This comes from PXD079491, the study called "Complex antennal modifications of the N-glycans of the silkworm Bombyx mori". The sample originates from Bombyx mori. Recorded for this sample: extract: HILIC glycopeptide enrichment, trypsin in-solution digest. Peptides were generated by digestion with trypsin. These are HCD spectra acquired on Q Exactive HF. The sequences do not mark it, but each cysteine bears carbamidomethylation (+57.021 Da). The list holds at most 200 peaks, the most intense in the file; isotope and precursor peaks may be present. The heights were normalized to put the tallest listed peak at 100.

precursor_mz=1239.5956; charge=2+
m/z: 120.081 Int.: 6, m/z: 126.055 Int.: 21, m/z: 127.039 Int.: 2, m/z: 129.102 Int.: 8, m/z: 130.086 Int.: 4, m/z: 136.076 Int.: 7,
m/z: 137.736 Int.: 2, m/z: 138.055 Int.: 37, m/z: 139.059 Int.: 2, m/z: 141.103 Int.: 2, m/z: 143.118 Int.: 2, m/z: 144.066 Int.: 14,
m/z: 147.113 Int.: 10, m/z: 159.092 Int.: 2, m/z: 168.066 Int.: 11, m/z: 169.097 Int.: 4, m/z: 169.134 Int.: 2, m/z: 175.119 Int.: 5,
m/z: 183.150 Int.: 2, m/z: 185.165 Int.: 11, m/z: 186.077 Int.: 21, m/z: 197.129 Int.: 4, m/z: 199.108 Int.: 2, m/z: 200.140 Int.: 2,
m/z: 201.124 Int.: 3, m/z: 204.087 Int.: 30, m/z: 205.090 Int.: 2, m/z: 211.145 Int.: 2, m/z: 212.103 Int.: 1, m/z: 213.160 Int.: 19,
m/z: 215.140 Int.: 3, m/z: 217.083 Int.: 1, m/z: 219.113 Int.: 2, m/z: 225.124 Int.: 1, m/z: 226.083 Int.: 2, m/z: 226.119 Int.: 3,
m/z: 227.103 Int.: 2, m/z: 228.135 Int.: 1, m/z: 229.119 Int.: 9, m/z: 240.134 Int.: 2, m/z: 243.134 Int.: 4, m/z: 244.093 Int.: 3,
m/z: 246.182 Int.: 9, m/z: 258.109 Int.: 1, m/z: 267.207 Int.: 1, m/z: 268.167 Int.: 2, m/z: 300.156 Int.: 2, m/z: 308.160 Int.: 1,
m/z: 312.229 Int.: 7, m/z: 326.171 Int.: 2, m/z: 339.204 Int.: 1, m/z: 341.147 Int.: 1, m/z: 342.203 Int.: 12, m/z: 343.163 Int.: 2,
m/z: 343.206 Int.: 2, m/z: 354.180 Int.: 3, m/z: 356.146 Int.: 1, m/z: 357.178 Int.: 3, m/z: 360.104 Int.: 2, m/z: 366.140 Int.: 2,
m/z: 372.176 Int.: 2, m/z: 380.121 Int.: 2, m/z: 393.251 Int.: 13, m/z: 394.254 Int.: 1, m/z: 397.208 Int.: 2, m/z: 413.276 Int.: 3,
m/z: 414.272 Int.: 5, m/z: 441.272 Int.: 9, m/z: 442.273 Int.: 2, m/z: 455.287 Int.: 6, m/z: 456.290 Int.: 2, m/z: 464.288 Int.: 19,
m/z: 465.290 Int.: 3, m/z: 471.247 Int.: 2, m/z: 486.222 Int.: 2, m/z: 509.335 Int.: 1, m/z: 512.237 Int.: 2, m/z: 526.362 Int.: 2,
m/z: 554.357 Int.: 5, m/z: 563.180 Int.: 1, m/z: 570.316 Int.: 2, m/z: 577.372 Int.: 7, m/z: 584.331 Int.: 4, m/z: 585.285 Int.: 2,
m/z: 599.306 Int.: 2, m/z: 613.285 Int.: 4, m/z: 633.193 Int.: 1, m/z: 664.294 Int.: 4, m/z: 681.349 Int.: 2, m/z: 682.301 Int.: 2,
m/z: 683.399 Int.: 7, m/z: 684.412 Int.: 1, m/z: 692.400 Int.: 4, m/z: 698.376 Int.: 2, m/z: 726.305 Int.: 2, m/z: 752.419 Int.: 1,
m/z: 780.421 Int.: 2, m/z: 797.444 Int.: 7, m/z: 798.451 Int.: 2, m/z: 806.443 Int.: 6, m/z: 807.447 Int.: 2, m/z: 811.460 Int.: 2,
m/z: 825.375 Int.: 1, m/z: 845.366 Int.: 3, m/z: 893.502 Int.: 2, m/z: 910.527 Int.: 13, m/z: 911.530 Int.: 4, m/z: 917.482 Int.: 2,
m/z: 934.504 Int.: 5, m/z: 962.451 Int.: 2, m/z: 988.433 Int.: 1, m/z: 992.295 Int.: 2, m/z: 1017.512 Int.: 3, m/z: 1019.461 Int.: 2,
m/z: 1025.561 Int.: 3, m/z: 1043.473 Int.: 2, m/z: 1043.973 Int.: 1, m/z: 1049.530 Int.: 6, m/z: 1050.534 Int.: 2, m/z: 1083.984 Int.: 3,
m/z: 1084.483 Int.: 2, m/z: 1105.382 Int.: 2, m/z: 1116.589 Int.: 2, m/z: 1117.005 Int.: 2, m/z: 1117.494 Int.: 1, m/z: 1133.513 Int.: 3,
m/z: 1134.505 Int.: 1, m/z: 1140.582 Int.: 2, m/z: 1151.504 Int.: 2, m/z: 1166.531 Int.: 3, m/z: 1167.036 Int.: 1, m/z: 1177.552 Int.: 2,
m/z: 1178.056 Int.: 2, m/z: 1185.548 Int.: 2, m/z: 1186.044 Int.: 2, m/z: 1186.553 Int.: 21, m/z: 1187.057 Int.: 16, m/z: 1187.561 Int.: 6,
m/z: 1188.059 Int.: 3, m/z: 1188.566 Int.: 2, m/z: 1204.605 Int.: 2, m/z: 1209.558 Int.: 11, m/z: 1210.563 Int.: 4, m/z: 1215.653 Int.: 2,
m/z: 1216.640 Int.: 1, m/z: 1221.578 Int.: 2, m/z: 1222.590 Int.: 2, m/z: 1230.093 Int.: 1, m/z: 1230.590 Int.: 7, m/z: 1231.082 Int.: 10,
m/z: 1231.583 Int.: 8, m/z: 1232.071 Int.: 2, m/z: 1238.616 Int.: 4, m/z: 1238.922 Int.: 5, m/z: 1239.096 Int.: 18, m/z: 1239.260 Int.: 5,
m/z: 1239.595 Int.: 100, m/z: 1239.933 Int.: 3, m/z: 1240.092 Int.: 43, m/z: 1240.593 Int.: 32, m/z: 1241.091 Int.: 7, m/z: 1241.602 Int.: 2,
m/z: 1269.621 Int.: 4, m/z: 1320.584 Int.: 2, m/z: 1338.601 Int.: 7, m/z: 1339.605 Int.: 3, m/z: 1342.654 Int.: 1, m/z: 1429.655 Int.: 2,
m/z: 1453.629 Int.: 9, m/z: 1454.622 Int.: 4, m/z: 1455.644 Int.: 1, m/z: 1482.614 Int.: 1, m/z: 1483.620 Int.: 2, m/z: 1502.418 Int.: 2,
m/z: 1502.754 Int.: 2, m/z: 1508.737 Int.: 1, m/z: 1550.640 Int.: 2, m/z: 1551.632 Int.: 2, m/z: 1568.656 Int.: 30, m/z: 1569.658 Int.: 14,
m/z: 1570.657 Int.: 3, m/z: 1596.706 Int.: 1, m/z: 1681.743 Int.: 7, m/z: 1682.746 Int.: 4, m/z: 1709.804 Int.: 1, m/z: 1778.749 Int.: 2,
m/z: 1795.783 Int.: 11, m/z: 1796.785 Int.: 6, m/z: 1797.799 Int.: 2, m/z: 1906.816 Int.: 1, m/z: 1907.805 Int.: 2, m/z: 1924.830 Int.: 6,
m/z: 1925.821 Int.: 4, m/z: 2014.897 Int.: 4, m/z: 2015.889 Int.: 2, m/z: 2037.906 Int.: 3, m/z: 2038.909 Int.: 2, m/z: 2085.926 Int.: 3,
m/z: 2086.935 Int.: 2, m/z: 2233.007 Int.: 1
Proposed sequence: VLVELENIDDECDQNDIAFVK
Match probability: 0.99
Formula: C106H168N26O40S
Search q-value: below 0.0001
Measured neutral mass: 2477.177 Da
Stretches of unproven order: V1-L2
Interpreted peaks:
147.113: y1
246.182: y2
393.251: y3
464.288: y4
577.372: y5
692.400: y6
806.443: y7
934.504: y8
1049.530: y9
1209.558: y10
1338.601: y11
1453.629: y12
1568.656: y13
1681.743: y14
1795.783: y15
1924.830: y16
2037.906: y17
1019.461: y17^2+
1083.984: y18^2+
1133.513: y19^2+
213.160: b2
312.229: b3
441.272: b4
554.357: b5
683.399: b6
797.444: b7
910.527: b8
1025.561: b9
1140.582: b10
1269.621: b11
1429.655: b12
2014.897: b17
2085.926: b18
2233.007: b19
129.102: y1-18
130.086: y1-17
917.482: y8-17
1320.584: y11-18
1550.640: y13-18
1551.632: y13-17
1778.749: y15-17
1906.816: y16-18
780.421: b7-17
893.502: b8-17
185.165: a2
413.276: a4
526.362: a5
1230.590: parent-18^2+
1239.595: parent^2+
200.140: internal NI-28
201.124: internal VE-28
215.140: internal EL-28
219.113: internal AF
225.124: internal EL-18
226.083: internal EN-18
228.135: internal NI
229.119: internal VE
243.134: internal EL
244.093: internal EN
300.156: internal DIA
342.203: internal LVE
343.163: internal NID
357.178: internal LEN
360.104: internal DDE
372.176: internal ELE
455.287: internal LVEL
471.247: internal VELE
486.222: internal ELEN
120.081: imm(F)
343.206: internal LVE M+1
394.254: y3 M+1
442.273: b4 M+1
456.290: internal LVEL M+1
465.290: y4 M+1
798.451: b7 M+1
807.447: y7 M+1
911.530: b8 M+1
1050.534: y9 M+1
1084.483: y18^2+ M+1
1210.563: y10 M+1
1231.082: parent-18^2+ M+1
1231.583: parent-18^2+ M+2
1240.092: parent^2+ M+1
1240.593: parent^2+ M+2
1241.091: parent^2+ M+3
1339.605: y11 M+1
1454.622: y12 M+1
1569.658: y13 M+1
1570.657: y13 M+2
1682.746: y14 M+1
1796.785: y15 M+1
1797.799: y15 M+2
1907.805: y16-18 M+1
1925.821: y16 M+1
2015.889: b17 M+1
2038.909: y17 M+1
2086.935: b18 M+1